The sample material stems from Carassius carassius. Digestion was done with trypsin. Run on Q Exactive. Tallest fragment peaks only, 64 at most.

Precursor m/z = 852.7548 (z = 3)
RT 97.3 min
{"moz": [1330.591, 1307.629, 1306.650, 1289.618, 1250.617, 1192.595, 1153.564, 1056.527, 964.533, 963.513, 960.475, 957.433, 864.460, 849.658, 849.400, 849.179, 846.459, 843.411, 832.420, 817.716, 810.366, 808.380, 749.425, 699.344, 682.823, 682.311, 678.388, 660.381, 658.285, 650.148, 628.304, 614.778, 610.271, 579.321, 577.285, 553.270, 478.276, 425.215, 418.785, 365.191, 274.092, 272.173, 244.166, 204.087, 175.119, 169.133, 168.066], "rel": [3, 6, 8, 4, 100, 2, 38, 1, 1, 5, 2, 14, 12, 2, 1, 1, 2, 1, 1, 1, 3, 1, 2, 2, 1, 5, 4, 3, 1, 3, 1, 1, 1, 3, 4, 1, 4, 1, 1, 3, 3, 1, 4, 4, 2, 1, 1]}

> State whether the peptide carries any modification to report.
No reportable modification.

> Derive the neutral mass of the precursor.
The neutral mass is 2555.243 Da, from (m/z − 1.00728) × 3.

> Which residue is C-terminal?
Arginine, written R.

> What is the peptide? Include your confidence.
1. NIHLTVADVNDNPPVFQEQSYR, 99%

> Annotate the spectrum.
y1+ = 175.119, y3+ = 425.215, y4+ = 553.270, y5+ = 682.311, y6+ = 810.366, y7+ = 957.433, y8+ = 1056.527, y9+ = 1153.564, y9++ = 577.285, y10+ = 1250.617, y11++ = 682.823, b3+ = 365.191, b4+ = 478.276, b5+ = 579.321, b6+ = 678.388, b7+ = 749.425, b8+ = 864.460, b9+ = 963.513, b11+ = 1192.595, b12+ = 1306.650, b6-H2O+ = 660.381, b8-H2O+ = 846.459, b12-NH3+ = 1289.618

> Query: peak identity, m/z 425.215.
The ion at m/z 425.215 is y3+, corresponding to the last 3 residues (SYR), charge 1+.

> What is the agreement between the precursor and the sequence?
The theoretical value, m/z 852.7541, yields a relative error of +0.8 ppm.

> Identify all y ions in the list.
y1, y3, y4, y5, y6, y7, y8, y9, y10 and y11.